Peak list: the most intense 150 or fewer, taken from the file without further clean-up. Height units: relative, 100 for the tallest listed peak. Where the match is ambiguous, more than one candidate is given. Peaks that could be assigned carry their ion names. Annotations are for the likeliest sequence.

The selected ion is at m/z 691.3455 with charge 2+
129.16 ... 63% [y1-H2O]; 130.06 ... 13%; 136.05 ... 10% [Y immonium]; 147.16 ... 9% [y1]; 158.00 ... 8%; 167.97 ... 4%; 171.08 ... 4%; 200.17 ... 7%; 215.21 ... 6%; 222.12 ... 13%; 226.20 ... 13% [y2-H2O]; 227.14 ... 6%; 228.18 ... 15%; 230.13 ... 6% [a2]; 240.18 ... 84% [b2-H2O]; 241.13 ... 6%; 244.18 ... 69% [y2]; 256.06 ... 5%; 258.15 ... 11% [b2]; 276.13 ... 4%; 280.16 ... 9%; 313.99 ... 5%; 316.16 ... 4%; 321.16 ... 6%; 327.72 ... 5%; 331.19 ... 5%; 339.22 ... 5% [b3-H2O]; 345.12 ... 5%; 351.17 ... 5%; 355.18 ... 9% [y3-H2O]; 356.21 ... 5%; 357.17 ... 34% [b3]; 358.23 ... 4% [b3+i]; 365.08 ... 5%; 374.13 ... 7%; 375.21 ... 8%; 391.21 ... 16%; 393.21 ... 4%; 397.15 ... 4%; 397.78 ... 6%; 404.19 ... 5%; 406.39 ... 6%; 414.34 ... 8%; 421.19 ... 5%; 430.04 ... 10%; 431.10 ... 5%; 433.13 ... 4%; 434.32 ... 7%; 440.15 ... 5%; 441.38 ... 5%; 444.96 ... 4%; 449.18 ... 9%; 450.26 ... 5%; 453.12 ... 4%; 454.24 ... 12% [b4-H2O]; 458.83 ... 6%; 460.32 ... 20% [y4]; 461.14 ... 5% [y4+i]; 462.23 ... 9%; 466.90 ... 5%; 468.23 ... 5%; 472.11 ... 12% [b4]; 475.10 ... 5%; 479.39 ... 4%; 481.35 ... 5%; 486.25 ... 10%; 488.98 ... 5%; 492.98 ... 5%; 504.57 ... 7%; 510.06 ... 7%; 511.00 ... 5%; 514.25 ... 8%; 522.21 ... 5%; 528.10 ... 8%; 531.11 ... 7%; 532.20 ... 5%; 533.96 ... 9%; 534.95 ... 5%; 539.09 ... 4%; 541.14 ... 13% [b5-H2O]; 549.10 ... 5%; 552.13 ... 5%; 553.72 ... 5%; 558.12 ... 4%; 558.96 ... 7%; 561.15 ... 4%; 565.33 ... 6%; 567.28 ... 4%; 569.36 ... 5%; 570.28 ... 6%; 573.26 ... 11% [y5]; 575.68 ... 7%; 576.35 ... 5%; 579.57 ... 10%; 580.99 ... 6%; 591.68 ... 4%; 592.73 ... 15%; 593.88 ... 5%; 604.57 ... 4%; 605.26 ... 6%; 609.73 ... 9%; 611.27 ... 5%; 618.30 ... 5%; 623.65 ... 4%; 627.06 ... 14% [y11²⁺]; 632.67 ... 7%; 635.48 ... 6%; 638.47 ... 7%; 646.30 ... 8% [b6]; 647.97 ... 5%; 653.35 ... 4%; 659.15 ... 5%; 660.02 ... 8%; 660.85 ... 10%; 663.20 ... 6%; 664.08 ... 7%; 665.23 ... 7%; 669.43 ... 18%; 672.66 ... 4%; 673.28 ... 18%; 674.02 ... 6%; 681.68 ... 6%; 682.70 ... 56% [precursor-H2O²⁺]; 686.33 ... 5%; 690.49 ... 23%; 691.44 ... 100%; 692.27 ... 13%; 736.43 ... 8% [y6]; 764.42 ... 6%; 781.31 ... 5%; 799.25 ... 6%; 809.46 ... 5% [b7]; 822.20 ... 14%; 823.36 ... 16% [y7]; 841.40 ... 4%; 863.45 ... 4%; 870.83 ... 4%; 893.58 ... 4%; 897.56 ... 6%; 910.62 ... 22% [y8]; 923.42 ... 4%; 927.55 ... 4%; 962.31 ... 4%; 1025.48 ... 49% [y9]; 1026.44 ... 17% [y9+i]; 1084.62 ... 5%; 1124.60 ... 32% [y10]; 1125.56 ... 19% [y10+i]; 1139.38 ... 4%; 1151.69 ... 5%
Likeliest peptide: Q[Deamidated]KVDSSYISEPK
ID confidence: 0.98
Modifications: deamidation on Q1; Monoisotopic mass: 1380.6773 Da; Precursor error: -0.6 ppm; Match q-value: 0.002

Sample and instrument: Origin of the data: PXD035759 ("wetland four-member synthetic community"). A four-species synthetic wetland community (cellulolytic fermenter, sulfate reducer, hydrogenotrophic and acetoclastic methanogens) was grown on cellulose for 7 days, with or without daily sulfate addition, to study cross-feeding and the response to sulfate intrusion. Cell pellets lysed in SDS/DTT buffer at 60 °C, TCA/acetone precipitation, filter-aided sample preparation with Trypsin/LysC digestion; 2D-LC-MS/MS, label-free, on an Orbitrap instrument. Sample conditions: organism: Ruminiclostridium cellulolyticum + Desulfovibrio vulgaris + Methanospirillum hungatei + Methanosaeta concilii; strain: H10 + Hildenborough + JF-1 + GP6; material: cells (quad-culture cell pellet); medium: modified VM medium with 10 g/L cellulose. The digest was prepared with trypsin. These are HCD spectra acquired on LTQ Orbitrap Elite. Low-resolution MS/MS; allow 0.5 m/z on fragment masses.